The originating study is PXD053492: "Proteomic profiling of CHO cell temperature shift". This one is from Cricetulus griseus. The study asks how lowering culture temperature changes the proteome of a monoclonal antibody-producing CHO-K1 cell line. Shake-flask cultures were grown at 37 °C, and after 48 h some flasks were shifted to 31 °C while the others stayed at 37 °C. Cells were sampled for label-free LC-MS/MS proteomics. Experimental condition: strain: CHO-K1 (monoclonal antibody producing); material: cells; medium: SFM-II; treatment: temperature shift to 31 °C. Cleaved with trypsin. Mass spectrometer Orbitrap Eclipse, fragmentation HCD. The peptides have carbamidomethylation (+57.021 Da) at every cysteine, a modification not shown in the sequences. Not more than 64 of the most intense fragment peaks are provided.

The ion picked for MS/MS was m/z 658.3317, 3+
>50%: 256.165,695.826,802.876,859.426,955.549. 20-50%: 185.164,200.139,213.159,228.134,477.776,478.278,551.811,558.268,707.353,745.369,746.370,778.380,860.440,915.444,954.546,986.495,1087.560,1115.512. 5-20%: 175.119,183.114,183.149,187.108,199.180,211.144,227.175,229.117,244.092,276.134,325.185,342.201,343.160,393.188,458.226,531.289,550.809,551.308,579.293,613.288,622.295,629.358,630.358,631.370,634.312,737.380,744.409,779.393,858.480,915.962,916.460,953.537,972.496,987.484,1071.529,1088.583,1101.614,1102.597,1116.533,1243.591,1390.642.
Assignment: AALLDVFQEAHAQSVSMR
Confidence in the match: very high, 99%
Matched intensity: 52%; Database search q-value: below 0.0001; Neutral mass: 1971.973 Da; Order not fixed by the main ion series: S14-V15, S16-M17
Fragment matches:
175.119  y1
393.188  y3
579.293  y5
707.353  y6
778.380  y7
915.444  y8
458.226  y8++
986.495  y9
1115.512  y10
558.268  y10++
1243.591  y11
622.295  y11++
1390.642  y12
695.826  y12++
745.369  y13++
802.876  y14++
859.426  y15++
915.962  y16++
256.165  b3
858.480  b8
613.288  y11-H2O++
187.108  int SV
199.180  int LL-CO
227.175  int LL
229.117  int LD
276.134  int FQ
342.201  int LLD
916.460  y16++ M+1